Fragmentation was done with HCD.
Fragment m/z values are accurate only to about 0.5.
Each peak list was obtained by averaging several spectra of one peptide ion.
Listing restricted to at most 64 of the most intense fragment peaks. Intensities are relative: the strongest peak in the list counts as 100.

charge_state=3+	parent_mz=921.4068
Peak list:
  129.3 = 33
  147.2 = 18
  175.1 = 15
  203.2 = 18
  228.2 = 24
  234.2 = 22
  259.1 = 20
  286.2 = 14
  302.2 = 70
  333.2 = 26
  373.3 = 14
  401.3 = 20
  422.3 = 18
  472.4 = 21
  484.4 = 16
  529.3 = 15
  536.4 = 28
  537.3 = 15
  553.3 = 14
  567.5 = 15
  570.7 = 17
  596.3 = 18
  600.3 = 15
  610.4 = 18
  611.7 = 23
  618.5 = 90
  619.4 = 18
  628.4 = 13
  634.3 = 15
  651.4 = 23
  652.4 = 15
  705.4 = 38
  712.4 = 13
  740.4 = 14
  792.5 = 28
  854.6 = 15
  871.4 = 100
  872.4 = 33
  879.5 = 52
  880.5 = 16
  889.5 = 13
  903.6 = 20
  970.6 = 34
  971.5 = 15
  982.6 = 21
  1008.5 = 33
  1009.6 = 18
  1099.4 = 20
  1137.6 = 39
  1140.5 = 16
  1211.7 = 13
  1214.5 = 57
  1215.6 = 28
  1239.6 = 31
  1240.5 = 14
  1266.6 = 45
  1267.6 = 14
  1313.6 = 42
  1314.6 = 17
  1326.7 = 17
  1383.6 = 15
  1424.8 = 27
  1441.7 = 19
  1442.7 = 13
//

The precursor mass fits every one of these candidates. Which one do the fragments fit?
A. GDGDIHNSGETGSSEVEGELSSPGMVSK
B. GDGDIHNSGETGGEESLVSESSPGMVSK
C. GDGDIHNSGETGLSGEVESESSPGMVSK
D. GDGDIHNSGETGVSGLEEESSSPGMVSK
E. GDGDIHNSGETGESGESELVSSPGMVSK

The answer is GDGDIHNSGETGVSGLEEESSSPGMVSK, option D. b and y ions matched to peaks: 13 for A, 14 for B, 13 for C, 17 for D and 14 for E.

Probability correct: 99%
Fragment assignments: 129.3 is y(1)-18, 147.2 is y(1), 234.2 is y(2), 333.2 is y(3), 618.5 is y(6), 619.4 is y(6) 13C, 705.4 is y(7), 792.5 is y(8), 879.5 is y(9), 880.5 is y(9) 13C, 982.6 is b(10), 1008.5 is y(10), 1009.6 is y(10) 13C, 1137.6 is y(11), 1140.5 is b(12), 1239.6 is b(13), 1240.5 is b(13) 13C, 1266.6 is y(12), 1267.6 is y(12) 13C, 1326.7 is b(14), 1383.6 is b(15)